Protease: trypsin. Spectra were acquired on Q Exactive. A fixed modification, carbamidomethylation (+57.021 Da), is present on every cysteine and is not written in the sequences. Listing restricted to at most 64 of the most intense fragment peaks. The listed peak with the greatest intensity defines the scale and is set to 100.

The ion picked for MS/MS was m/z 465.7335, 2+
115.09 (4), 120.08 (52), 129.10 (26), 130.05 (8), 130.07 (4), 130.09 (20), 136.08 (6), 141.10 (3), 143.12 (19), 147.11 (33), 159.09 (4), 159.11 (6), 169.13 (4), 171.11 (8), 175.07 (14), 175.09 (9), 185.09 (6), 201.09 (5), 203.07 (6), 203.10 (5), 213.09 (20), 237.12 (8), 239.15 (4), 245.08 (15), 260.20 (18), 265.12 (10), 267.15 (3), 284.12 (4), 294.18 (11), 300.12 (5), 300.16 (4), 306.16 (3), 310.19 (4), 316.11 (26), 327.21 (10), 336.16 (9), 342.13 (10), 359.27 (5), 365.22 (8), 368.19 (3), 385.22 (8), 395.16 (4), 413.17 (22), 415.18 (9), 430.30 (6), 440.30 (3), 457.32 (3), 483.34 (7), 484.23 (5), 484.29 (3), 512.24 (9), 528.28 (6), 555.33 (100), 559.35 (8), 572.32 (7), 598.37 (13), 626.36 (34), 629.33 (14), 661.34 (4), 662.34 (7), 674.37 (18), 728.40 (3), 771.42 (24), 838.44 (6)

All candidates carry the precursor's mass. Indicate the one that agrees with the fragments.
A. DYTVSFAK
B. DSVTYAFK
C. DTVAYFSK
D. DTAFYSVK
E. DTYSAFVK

The answer is DSVTYAFK, option B.

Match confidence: high
Peaks accounted for: 120.08 -> F immonium; 129.10 -> y1-H2O; 130.09 -> y1-NH3; 136.08 -> Y immonium; 147.11 -> y1; 175.07 -> a2; 203.07 -> b2; 284.12 -> b3-H2O; 294.18 -> y2; 306.16 -> y5-H2O++; 336.16 -> internal TYA; 365.22 -> y3; 528.28 -> y4; 629.33 -> y5; 728.40 -> y6
Probably co-isolated: AVRLDAPDEAVIK/3 at m/z 466.27, with 171.11 -> b2; 260.20 -> y2; 327.21 -> b3; 359.27 -> y3; 430.30 -> y4; 440.30 -> b4; 555.33 -> b5; 559.35 -> y5; 626.36 -> b6; 674.37 -> y6; 771.42 -> y7; 838.44 -> b8